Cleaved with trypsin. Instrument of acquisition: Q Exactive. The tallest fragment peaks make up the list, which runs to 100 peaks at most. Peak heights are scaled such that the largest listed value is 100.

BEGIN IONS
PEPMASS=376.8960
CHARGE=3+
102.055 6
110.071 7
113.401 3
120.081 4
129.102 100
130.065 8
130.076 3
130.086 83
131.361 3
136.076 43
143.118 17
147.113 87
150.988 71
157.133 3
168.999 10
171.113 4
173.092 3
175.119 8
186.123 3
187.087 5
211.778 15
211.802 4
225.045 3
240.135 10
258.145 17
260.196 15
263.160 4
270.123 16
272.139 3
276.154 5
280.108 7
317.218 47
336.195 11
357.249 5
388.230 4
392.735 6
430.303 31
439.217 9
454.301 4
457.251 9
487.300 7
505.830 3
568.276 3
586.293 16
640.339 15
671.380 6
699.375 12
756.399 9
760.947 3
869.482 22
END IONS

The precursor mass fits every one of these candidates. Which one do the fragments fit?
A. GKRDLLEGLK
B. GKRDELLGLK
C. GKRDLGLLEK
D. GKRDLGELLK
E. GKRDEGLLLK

GKRDELLGLK, listed as B. Count the b and y ions that match: 6 for A, 9 for B, 4 for C, 6 for D and 7 for E.

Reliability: 0.99
Fragment assignments: 102.06 (Imm-E), 129.10 (y1-H2O), 130.09 (y1-NH3), 143.12 (internal LG-CO), 147.11 (y1), 171.11 (internal LG), 186.12 (b2), 260.20 (y2), 317.22 (y3), 430.30 (y4), 457.25 (b4), 586.29 (b5), 671.38 (a6), 699.38 (b6), 869.48 (b8)